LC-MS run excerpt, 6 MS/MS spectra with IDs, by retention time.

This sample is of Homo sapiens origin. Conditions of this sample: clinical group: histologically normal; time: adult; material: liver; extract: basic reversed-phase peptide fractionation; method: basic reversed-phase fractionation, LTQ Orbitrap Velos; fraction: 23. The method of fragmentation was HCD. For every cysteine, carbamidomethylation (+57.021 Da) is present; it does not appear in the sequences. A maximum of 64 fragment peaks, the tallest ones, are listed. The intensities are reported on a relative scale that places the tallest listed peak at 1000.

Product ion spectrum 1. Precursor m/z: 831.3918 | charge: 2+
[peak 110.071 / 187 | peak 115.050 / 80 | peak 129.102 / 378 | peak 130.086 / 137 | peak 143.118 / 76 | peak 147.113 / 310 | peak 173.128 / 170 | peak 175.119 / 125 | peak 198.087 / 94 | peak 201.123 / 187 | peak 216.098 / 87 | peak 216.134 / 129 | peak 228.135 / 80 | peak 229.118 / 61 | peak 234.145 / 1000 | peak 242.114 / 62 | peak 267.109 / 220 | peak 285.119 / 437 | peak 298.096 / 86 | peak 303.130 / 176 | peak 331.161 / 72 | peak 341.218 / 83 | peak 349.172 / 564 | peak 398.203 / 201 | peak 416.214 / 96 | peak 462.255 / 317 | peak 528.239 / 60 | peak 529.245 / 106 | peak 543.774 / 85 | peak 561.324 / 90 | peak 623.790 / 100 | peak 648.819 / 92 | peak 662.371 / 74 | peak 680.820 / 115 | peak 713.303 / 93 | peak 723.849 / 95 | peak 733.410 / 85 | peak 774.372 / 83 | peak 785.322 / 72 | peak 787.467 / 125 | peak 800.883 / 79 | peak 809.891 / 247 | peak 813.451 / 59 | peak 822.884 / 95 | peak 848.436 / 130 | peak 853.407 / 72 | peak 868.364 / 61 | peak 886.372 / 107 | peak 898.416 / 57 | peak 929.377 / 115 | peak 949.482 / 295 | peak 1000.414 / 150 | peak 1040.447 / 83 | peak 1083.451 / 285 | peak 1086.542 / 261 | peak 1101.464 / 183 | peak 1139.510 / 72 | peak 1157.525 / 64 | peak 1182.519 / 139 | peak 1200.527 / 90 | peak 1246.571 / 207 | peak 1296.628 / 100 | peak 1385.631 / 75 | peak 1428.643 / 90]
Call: (carb)-ATSLCHTDATVIDSK
ID confidence: 0.99
Competing matches: nothing close
Modified residues: carbamylation on the N-terminus
Chemical formula: C67H112N20O27S
Calculated mass: 1660.7727 Da
Precursor error: -2.2 ppm
Organism: Homo sapiens
Measured neutral mass: 1660.769 Da
Peaks accounted for:
[peak 110.071 / 187 imm. H | peak 115.050 / 80 b1 | peak 129.102 / 378 y1-H2O | peak 130.086 / 137 y1-NH3 | peak 143.118 / 76 ? | peak 147.113 / 310 y1 | peak 173.128 / 170 internal SL-CO | peak 175.119 / 125 ? | peak 198.087 / 94 b2-H2O | peak 201.123 / 187 internal SL | peak 216.098 / 87 b2 | peak 216.134 / 129 y2-H2O | peak 228.135 / 80 ? | peak 229.118 / 61 internal ID | peak 234.145 / 1000 y2 | peak 242.114 / 62 ? | peak 267.109 / 220 ? | peak 285.119 / 437 b3-H2O | peak 298.096 / 86 internal CH | peak 303.130 / 176 b3 | peak 331.161 / 72 y3-H2O | peak 341.218 / 83 ? | peak 349.172 / 564 y3 | peak 398.203 / 201 b4-H2O | peak 416.214 / 96 b4 | peak 462.255 / 317 y4 | peak 528.239 / 60 ? | peak 529.245 / 106 ? | peak 543.774 / 85 y10^2 | peak 561.324 / 90 y5 | peak 623.790 / 100 y11^2 | peak 648.819 / 92 ? | peak 662.371 / 74 y6 | peak 680.820 / 115 ? | peak 713.303 / 93 b6 | peak 723.849 / 95 y13^2 | peak 733.410 / 85 y7 | peak 774.372 / 83 y14^2 | peak 785.322 / 72 ? | peak 787.467 / 125 ? | peak 800.883 / 79 ? | peak 809.891 / 247 ? | peak 813.451 / 59 ? | peak 822.884 / 95 precursor-NH3^2 | peak 848.436 / 130 y8 | peak 853.407 / 72 ? | peak 868.364 / 61 ? | peak 886.372 / 107 ? | peak 898.416 / 57 ? | peak 929.377 / 115 b8 | peak 949.482 / 295 y9 | peak 1000.414 / 150 b9 | peak 1040.447 / 83 ? | peak 1083.451 / 285 b10-H2O | peak 1086.542 / 261 y10 | peak 1101.464 / 183 b10 | peak 1139.510 / 72 ? | peak 1157.525 / 64 ? | peak 1182.519 / 139 b11-H2O | peak 1200.527 / 90 b11 | peak 1246.571 / 207 y11 | peak 1296.628 / 100 ? | peak 1385.631 / 75 ? | peak 1428.643 / 90 b13]

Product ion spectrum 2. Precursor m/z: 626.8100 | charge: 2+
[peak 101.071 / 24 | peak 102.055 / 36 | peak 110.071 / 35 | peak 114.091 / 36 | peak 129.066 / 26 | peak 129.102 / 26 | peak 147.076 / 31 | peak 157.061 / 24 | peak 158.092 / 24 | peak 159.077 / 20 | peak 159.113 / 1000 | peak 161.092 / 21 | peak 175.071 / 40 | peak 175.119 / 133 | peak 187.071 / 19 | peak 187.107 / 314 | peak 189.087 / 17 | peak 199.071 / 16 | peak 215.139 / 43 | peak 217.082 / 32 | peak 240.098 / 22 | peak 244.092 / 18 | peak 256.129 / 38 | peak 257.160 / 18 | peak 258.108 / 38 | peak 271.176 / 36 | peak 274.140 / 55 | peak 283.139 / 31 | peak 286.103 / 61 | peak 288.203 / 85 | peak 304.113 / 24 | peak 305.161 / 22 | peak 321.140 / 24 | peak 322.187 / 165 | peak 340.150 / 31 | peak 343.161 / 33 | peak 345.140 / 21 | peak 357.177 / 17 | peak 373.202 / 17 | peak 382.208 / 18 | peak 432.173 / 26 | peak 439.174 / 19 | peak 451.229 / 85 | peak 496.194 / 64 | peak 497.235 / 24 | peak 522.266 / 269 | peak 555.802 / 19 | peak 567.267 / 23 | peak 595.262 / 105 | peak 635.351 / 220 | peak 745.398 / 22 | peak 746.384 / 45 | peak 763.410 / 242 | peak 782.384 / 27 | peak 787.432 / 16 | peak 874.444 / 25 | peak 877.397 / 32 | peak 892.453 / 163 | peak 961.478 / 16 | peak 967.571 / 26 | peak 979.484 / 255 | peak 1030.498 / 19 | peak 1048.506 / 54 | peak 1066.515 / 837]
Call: SVSSEQLAQ(deam)FR
ID confidence: 0.99
Competing matches: nothing close
Modified residues: deamidation on Q9
Chemical formula: C53H85N15O20
Calculated mass: 1251.6095 Da
Precursor error: -3.3 ppm
Organism: Homo sapiens
Measured neutral mass: 1251.605 Da
Peaks accounted for:
[peak 101.071 / 24 imm. Q | peak 102.055 / 36 imm. E | peak 110.071 / 35 ? | peak 114.091 / 36 ? | peak 129.066 / 26 ? | peak 129.102 / 26 ? | peak 147.076 / 31 internal SS-CO | peak 157.061 / 24 internal SS-H2O | peak 158.092 / 24 y1-NH3 | peak 159.077 / 20 ? | peak 159.113 / 1000 a2 | peak 161.092 / 21 ? | peak 175.071 / 40 internal SS | peak 175.119 / 133 y1 | peak 187.071 / 19 ? | peak 187.107 / 314 b2 | peak 189.087 / 17 internal SE-CO | peak 199.071 / 16 internal SE-H2O | peak 215.139 / 43 ? | peak 217.082 / 32 internal SE | peak 240.098 / 22 internal EQ-H2O | peak 244.092 / 18 ? | peak 256.129 / 38 b3-H2O | peak 257.160 / 18 ? | peak 258.108 / 38 internal EQ | peak 271.176 / 36 ? | peak 274.140 / 55 b3 | peak 283.139 / 31 ? | peak 286.103 / 61 internal SSE-H2O | peak 288.203 / 85 ? | peak 304.113 / 24 internal SSE | peak 305.161 / 22 y2-NH3 | peak 321.140 / 24 ? | peak 322.187 / 165 y2 | peak 340.150 / 31 ? | peak 343.161 / 33 b4-H2O | peak 345.140 / 21 internal SEQ | peak 357.177 / 17 ? | peak 373.202 / 17 ? | peak 382.208 / 18 y6^2 | peak 432.173 / 26 internal SSEQ | peak 439.174 / 19 ? | peak 451.229 / 85 y3 | peak 496.194 / 64 ? | peak 497.235 / 24 ? | peak 522.266 / 269 y4 | peak 555.802 / 19 ? | peak 567.267 / 23 ? | peak 595.262 / 105 ? | peak 635.351 / 220 y5 | peak 745.398 / 22 ? | peak 746.384 / 45 y6-NH3 | peak 763.410 / 242 y6 | peak 782.384 / 27 ? | peak 787.432 / 16 ? | peak 874.444 / 25 y7-H2O | peak 877.397 / 32 ? | peak 892.453 / 163 y7 | peak 961.478 / 16 y8-H2O | peak 967.571 / 26 ? | peak 979.484 / 255 y8 | peak 1030.498 / 19 ? | peak 1048.506 / 54 y9-H2O | peak 1066.515 / 837 y9]

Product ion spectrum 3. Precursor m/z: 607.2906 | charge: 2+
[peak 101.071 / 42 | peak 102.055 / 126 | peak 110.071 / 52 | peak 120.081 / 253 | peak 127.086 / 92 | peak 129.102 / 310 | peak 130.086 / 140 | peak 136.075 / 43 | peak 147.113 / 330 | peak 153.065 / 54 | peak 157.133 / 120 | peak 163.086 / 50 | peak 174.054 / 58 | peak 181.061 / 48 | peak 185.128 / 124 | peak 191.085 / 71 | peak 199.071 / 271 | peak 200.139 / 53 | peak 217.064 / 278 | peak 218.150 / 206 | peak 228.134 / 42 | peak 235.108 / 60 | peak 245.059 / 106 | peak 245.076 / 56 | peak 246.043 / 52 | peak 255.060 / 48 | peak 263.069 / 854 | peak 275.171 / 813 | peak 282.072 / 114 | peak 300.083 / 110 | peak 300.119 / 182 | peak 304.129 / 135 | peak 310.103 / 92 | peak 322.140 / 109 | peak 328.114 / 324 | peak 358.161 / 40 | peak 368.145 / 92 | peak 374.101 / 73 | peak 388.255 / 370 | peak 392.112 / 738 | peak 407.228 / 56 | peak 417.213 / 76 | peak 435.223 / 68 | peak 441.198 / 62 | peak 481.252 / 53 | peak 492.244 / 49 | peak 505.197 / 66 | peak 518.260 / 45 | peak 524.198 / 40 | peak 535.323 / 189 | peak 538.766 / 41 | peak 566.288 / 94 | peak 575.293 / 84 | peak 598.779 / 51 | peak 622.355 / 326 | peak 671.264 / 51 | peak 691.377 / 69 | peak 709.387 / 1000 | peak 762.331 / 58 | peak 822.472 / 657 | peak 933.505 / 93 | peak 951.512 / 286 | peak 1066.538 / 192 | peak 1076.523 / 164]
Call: M(ox)DELSSFIGAK
ID confidence: 0.99
Competing matches: nothing close
Modified residues: oxidation on M1
Chemical formula: C52H84N12O19S
Calculated mass: 1212.5696 Da
Precursor error: -2.5 ppm
Organism: Homo sapiens
Measured neutral mass: 1212.567 Da
Peaks accounted for:
[peak 101.071 / 42 ? | peak 102.055 / 126 imm. E | peak 110.071 / 52 ? | peak 120.081 / 253 imm. F | peak 127.086 / 92 ? | peak 129.102 / 310 y1-H2O | peak 130.086 / 140 y1-NH3 | peak 136.075 / 43 ? | peak 147.113 / 330 y1 | peak 153.065 / 54 ? | peak 157.133 / 120 ? | peak 163.086 / 50 ? | peak 174.054 / 58 ? | peak 181.061 / 48 ? | peak 185.128 / 124 ? | peak 191.085 / 71 ? | peak 199.071 / 271 b2-CH4SO | peak 200.139 / 53 y2-H2O | peak 217.064 / 278 ? | peak 218.150 / 206 y2 | peak 228.134 / 42 ? | peak 235.108 / 60 internal SF | peak 245.059 / 106 b2-H2O | peak 245.076 / 56 internal DE | peak 246.043 / 52 ? | peak 255.060 / 48 ? | peak 263.069 / 854 b2 | peak 275.171 / 813 y3 | peak 282.072 / 114 ? | peak 300.083 / 110 ? | peak 300.119 / 182 ? | peak 304.129 / 135 internal SSF-H2O | peak 310.103 / 92 ? | peak 322.140 / 109 internal SSF | peak 328.114 / 324 b3-CH4SO | peak 358.161 / 40 internal DEL | peak 368.145 / 92 ? | peak 374.101 / 73 b3-H2O | peak 388.255 / 370 y4 | peak 392.112 / 738 b3 | peak 407.228 / 56 ? | peak 417.213 / 76 ? | peak 435.223 / 68 internal LSSF | peak 441.198 / 62 b4-CH4SO | peak 481.252 / 53 ? | peak 492.244 / 49 ? | peak 505.197 / 66 b4 | peak 518.260 / 45 ? | peak 524.198 / 40 ? | peak 535.323 / 189 y5 | peak 538.766 / 41 ? | peak 566.288 / 94 ? | peak 575.293 / 84 precursor-CH4SO^2 | peak 598.779 / 51 precursor-NH3^2 | peak 622.355 / 326 y6 | peak 671.264 / 51 ? | peak 691.377 / 69 y7-H2O | peak 709.387 / 1000 y7 | peak 762.331 / 58 b7-CH4SO | peak 822.472 / 657 y8 | peak 933.505 / 93 y9-H2O | peak 951.512 / 286 y9 | peak 1066.538 / 192 y10 | peak 1076.523 / 164 ?]

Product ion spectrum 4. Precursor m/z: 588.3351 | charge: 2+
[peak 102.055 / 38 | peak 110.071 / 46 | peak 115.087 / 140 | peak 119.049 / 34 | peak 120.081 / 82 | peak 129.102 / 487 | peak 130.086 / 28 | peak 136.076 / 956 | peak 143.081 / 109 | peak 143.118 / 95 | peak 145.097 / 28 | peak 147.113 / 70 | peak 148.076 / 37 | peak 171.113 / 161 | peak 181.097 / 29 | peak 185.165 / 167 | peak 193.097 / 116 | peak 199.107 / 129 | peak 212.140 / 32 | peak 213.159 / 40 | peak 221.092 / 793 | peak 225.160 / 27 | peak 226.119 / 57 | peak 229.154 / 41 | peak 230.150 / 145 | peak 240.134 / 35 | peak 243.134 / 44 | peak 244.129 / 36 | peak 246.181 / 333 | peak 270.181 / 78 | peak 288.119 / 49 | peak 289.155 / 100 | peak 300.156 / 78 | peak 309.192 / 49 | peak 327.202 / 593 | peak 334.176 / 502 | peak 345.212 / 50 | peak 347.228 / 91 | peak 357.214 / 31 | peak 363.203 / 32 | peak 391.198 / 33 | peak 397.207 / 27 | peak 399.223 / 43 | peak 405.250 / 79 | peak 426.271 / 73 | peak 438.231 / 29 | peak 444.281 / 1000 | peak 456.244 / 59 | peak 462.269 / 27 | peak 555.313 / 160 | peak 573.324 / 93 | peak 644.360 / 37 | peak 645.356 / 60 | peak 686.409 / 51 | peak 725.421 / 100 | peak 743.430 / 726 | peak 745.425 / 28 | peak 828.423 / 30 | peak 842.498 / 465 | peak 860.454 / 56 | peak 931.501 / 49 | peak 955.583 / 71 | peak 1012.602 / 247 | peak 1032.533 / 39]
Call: YGLVGLEPTKV
ID confidence: 0.99
Competing matches: nothing close
Modified residues: none
Chemical formula: C55H90N12O16
Calculated mass: 1174.6598 Da
Precursor error: -3.5 ppm
Organism: Homo sapiens
Measured neutral mass: 1174.656 Da
Peaks accounted for:
[peak 102.055 / 38 imm. E | peak 110.071 / 46 ? | peak 115.087 / 140 ? | peak 119.049 / 34 ? | peak 120.081 / 82 ? | peak 129.102 / 487 ? | peak 130.086 / 28 ? | peak 136.076 / 956 imm. Y | peak 143.081 / 109 ? | peak 143.118 / 95 internal GL-CO | peak 145.097 / 28 ? | peak 147.113 / 70 ? | peak 148.076 / 37 ? | peak 171.113 / 161 internal GL | peak 181.097 / 29 internal PT-H2O | peak 185.165 / 167 internal LV-CO | peak 193.097 / 116 a2 | peak 199.107 / 129 internal PT | peak 212.140 / 32 internal TK-H2O | peak 213.159 / 40 internal LV | peak 221.092 / 793 b2 | peak 225.160 / 27 ? | peak 226.119 / 57 ? | peak 229.154 / 41 y2-NH3 | peak 230.150 / 145 internal TK | peak 240.134 / 35 ? | peak 243.134 / 44 internal LE | peak 244.129 / 36 ? | peak 246.181 / 333 y2 | peak 270.181 / 78 internal GLV | peak 288.119 / 49 ? | peak 289.155 / 100 ? | peak 300.156 / 78 internal GLE | peak 309.192 / 49 internal PTK-H2O | peak 327.202 / 593 internal PTK | peak 334.176 / 502 b3 | peak 345.212 / 50 ? | peak 347.228 / 91 y3 | peak 357.214 / 31 ? | peak 363.203 / 32 ? | peak 391.198 / 33 ? | peak 397.207 / 27 internal GLEP | peak 399.223 / 43 internal VGLE | peak 405.250 / 79 ? | peak 426.271 / 73 y4-H2O | peak 438.231 / 29 ? | peak 444.281 / 1000 y4 | peak 456.244 / 59 internal EPTK | peak 462.269 / 27 ? | peak 555.313 / 160 y5-H2O | peak 573.324 / 93 y5 | peak 644.360 / 37 ? | peak 645.356 / 60 ? | peak 686.409 / 51 y6 | peak 725.421 / 100 y7-H2O | peak 743.430 / 726 y7 | peak 745.425 / 28 ? | peak 828.423 / 30 ? | peak 842.498 / 465 y8 | peak 860.454 / 56 ? | peak 931.501 / 49 ? | peak 955.583 / 71 y9 | peak 1012.602 / 247 y10 | peak 1032.533 / 39 ?]

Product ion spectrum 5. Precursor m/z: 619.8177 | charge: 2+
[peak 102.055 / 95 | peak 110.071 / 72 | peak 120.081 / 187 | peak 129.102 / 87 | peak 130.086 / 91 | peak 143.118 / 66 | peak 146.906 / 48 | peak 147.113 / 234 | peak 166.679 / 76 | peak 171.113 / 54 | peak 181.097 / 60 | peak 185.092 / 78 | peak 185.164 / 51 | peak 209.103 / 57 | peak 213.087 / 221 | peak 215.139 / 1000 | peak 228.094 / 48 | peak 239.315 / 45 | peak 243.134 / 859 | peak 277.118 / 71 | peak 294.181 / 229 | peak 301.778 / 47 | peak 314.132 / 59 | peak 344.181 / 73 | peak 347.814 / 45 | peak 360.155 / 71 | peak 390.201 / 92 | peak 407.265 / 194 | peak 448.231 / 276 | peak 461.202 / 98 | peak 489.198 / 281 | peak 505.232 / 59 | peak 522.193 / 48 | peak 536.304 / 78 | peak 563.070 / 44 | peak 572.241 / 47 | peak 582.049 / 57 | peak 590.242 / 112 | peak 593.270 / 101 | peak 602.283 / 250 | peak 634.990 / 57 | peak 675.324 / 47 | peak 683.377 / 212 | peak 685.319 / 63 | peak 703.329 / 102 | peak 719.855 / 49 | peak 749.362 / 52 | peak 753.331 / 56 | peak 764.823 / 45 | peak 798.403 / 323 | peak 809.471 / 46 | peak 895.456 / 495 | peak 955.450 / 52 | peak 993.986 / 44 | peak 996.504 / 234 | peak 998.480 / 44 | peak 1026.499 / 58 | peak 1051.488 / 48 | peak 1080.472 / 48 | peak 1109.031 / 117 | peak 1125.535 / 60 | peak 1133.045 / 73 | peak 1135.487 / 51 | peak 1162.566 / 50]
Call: LETPDFQ(deam)LFK
ID confidence: 0.99
Competing matches: nothing close
Modified residues: deamidation on Q7
Chemical formula: C59H87N11O18
Calculated mass: 1237.6231 Da
Precursor error: -1.8 ppm
Organism: Homo sapiens
Measured neutral mass: 1237.621 Da
Peaks accounted for:
[peak 102.055 / 95 imm. E | peak 110.071 / 72 ? | peak 120.081 / 187 imm. F | peak 129.102 / 87 y1-H2O | peak 130.086 / 91 y1-NH3 | peak 143.118 / 66 ? | peak 146.906 / 48 ? | peak 147.113 / 234 y1 | peak 166.679 / 76 ? | peak 171.113 / 54 ? | peak 181.097 / 60 ? | peak 185.092 / 78 internal PD-CO | peak 185.164 / 51 ? | peak 209.103 / 57 ? | peak 213.087 / 221 internal PD | peak 215.139 / 1000 a2 | peak 228.094 / 48 ? | peak 239.315 / 45 ? | peak 243.134 / 859 b2 | peak 277.118 / 71 internal FQ(deam) | peak 294.181 / 229 y2 | peak 301.778 / 47 ? | peak 314.132 / 59 internal TPD | peak 344.181 / 73 b3 | peak 347.814 / 45 ? | peak 360.155 / 71 internal PDF | peak 390.201 / 92 internal FQ(deam)L | peak 407.265 / 194 y3 | peak 448.231 / 276 y7^2 | peak 461.202 / 98 internal TPDF | peak 489.198 / 281 internal PDFQ(deam) | peak 505.232 / 59 internal DFQ(deam)L | peak 522.193 / 48 ? | peak 536.304 / 78 y4 | peak 563.070 / 44 ? | peak 572.241 / 47 ? | peak 582.049 / 57 ? | peak 590.242 / 112 ? | peak 593.270 / 101 ? | peak 602.283 / 250 internal PDFQ(deam)L | peak 634.990 / 57 ? | peak 675.324 / 47 ? | peak 683.377 / 212 y5 | peak 685.319 / 63 b6-H2O | peak 703.329 / 102 b6 | peak 719.855 / 49 ? | peak 749.362 / 52 ? | peak 753.331 / 56 ? | peak 764.823 / 45 ? | peak 798.403 / 323 y6 | peak 809.471 / 46 ? | peak 895.456 / 495 y7 | peak 955.450 / 52 ? | peak 993.986 / 44 ? | peak 996.504 / 234 y8 | peak 998.480 / 44 ? | peak 1026.499 / 58 ? | peak 1051.488 / 48 ? | peak 1080.472 / 48 ? | peak 1109.031 / 117 ? | peak 1125.535 / 60 ? | peak 1133.045 / 73 ? | peak 1135.487 / 51 ? | peak 1162.566 / 50 ?]

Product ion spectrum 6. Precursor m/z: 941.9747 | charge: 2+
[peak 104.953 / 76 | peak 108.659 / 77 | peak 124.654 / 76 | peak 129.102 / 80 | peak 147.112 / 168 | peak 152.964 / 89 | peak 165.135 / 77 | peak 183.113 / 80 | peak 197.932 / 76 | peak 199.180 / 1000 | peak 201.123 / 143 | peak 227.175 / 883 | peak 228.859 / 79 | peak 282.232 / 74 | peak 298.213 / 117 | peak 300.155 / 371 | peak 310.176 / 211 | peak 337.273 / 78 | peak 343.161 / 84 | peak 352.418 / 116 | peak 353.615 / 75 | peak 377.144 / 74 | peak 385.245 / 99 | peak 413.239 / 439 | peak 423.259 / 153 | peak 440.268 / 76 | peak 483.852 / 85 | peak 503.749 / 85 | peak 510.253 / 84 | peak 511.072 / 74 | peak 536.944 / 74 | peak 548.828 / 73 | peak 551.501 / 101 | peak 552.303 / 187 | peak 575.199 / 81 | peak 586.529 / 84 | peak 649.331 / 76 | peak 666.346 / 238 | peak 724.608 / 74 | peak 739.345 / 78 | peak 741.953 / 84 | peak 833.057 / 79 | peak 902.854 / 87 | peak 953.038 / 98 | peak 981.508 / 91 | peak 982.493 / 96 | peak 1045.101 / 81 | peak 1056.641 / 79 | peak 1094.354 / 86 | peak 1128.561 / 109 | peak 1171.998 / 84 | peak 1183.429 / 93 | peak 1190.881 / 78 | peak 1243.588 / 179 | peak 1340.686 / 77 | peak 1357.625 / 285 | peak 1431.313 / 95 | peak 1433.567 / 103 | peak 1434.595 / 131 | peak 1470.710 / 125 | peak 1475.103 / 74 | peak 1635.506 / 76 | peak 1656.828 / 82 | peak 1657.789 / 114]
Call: LLADINDFN(deam)TVNEIYK
ID confidence: 0.98
Competing matches: nothing close
Modified residues: deamidation on N9
Chemical formula: C85H131N19O29
Calculated mass: 1881.9360 Da
Precursor error: -0.6 ppm
Organism: Homo sapiens
Measured neutral mass: 1881.935 Da
Peaks accounted for:
[peak 104.953 / 76 ? | peak 108.659 / 77 ? | peak 124.654 / 76 ? | peak 129.102 / 80 y1-H2O | peak 147.112 / 168 y1 | peak 152.964 / 89 ? | peak 165.135 / 77 ? | peak 183.113 / 80 internal TV-H2O | peak 197.932 / 76 ? | peak 199.180 / 1000 a2 | peak 201.123 / 143 internal TV | peak 227.175 / 883 b2 | peak 228.859 / 79 ? | peak 282.232 / 74 ? | peak 298.213 / 117 b3 | peak 300.155 / 371 internal LAD | peak 310.176 / 211 y2 | peak 337.273 / 78 ? | peak 343.161 / 84 internal DIN | peak 352.418 / 116 ? | peak 353.615 / 75 ? | peak 377.144 / 74 internal NDF | peak 385.245 / 99 a4 | peak 413.239 / 439 b4 | peak 423.259 / 153 y3 | peak 440.268 / 76 ? | peak 483.852 / 85 ? | peak 503.749 / 85 ? | peak 510.253 / 84 ? | peak 511.072 / 74 ? | peak 536.944 / 74 ? | peak 548.828 / 73 ? | peak 551.501 / 101 ? | peak 552.303 / 187 y4 | peak 575.199 / 81 ? | peak 586.529 / 84 ? | peak 649.331 / 76 ? | peak 666.346 / 238 y5 | peak 724.608 / 74 ? | peak 739.345 / 78 ? | peak 741.953 / 84 ? | peak 833.057 / 79 ? | peak 902.854 / 87 ? | peak 953.038 / 98 ? | peak 981.508 / 91 ? | peak 982.493 / 96 ? | peak 1045.101 / 81 ? | peak 1056.641 / 79 ? | peak 1094.354 / 86 ? | peak 1128.561 / 109 y9 | peak 1171.998 / 84 ? | peak 1183.429 / 93 ? | peak 1190.881 / 78 ? | peak 1243.588 / 179 y10 | peak 1340.686 / 77 ? | peak 1357.625 / 285 y11 | peak 1431.313 / 95 ? | peak 1433.567 / 103 ? | peak 1434.595 / 131 ? | peak 1470.710 / 125 y12 | peak 1475.103 / 74 ? | peak 1635.506 / 76 ? | peak 1656.828 / 82 ? | peak 1657.789 / 114 ?]